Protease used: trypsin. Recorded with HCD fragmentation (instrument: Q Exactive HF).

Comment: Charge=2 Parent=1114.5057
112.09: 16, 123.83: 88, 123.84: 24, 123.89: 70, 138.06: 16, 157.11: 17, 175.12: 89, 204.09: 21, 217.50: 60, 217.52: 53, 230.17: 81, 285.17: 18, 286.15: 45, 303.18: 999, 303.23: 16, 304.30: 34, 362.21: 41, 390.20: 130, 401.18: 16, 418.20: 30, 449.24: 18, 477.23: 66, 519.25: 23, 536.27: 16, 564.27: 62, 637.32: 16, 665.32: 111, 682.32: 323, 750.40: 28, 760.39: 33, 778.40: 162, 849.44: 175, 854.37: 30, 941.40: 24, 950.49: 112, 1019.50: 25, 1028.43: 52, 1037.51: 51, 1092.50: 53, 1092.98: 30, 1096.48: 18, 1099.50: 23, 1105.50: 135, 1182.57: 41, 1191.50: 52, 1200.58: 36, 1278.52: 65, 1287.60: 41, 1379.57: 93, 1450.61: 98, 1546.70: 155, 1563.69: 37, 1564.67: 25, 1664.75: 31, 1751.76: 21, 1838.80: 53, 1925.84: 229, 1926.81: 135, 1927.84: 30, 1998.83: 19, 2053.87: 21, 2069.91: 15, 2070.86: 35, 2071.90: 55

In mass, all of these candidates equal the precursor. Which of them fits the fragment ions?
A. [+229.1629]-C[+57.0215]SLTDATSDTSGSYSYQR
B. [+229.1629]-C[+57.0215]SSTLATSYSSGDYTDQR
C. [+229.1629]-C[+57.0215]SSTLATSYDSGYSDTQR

Answer: B
Matching b and y ions: 8 for A, 29 for B and 23 for C.

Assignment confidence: high
Marked peaks:
112.09: imm. R-NH3
157.11: y1-H2O
175.12: y1
230.17: whole tag
285.17: y2-H2O
286.15: y2-NH3
303.18: y2
362.21: a1
390.20: b1
401.18: y3-NH3
418.20: y3
449.24: a2
477.23: b2
519.25: y4
536.27: a3
564.27: b3
637.32: a4
665.32: b4
682.32: y5
750.40: a5
760.39: b5-H2O
778.40: b5
849.44: b6
854.37: y7
941.40: y8
950.49: b7
1019.50: b8-H2O
1028.43: y9
1037.51: b8
1105.50: prec-H2O 2+
1182.57: b9-H2O
1191.50: y10
1200.58: b9
1278.52: y11
1287.60: b10
1379.57: y12
1450.61: y13
1546.70: b13
1563.69: y14
1664.75: y15
1751.76: y16
1838.80: y17
1925.84: b16
2053.87: b17